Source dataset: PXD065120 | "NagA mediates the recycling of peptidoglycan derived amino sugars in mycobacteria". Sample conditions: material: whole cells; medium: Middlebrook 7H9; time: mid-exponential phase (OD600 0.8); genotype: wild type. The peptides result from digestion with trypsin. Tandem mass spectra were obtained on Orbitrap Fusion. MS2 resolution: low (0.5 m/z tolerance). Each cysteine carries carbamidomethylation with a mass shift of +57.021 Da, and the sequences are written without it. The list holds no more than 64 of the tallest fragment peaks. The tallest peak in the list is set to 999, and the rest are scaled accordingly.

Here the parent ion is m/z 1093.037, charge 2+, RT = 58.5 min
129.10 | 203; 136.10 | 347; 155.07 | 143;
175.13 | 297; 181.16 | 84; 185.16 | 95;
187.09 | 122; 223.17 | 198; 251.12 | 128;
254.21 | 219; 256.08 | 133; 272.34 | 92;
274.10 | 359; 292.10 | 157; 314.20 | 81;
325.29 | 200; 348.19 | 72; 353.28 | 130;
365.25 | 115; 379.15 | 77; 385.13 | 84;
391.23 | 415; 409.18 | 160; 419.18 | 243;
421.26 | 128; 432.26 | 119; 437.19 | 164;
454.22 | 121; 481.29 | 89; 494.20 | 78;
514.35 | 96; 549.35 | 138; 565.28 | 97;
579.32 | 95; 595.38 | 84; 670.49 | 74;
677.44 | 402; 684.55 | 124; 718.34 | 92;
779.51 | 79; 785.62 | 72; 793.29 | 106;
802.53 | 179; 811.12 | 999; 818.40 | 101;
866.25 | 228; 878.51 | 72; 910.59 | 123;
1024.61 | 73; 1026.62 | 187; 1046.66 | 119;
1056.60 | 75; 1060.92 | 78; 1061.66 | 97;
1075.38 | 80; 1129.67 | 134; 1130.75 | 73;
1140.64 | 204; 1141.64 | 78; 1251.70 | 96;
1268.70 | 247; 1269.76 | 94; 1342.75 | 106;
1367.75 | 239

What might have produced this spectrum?
ADSYQPGVVQNSFDKQFVR
Confidence: very high, 99%

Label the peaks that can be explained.
136.10 → imm Y
175.13 → y1
187.09 → b2
256.08 → b3-H2O
274.10 → b3
409.18 → a4
419.18 → b4-H2O
421.26 → y3
437.19 → b4
549.35 → y4
565.28 → b5
677.44 → y5
684.55 → y11++
811.12 → y14++
818.40 → b8
1026.62 → y8
1140.64 → y9
1268.70 → y10
1269.76 → y10 iso1
1367.75 → y11

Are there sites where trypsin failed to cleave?
1 found, after K15.

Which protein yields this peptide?
Phosphoribosylaminoimidazole-succinocarboxamide synthase (purC, A0R4I0), residues 230 to 248.

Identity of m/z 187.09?
m/z 187.09 is due to b2, that is, the first 2 residues (AD), charge 1+.

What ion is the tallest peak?
m/z 811.12: y14++, the last 14 residues (PGVVQNSFDKQFVR), charge 2+.